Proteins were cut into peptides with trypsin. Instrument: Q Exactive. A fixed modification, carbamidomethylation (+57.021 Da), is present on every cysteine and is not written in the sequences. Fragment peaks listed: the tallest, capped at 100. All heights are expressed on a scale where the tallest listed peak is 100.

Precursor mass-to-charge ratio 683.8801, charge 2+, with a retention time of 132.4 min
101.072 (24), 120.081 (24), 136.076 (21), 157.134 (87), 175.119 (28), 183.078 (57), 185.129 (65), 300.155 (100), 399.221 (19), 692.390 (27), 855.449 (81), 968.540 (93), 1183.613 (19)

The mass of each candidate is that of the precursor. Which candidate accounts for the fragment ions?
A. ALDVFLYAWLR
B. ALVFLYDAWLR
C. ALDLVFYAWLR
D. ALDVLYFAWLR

The answer is ALDVLYFAWLR, option D. Number of matched b and y ions: 5 for A, 2 for B, 4 for C and 7 for D.

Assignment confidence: confident
Peak assignments:
m/z 120.081: imm(F)
m/z 136.076: imm(Y)
m/z 157.134: a2+
m/z 175.119: y1+
m/z 185.129: b2+
m/z 300.155: b3+
m/z 399.221: b4+
m/z 692.390: y5+
m/z 855.449: y6+
m/z 968.540: y7+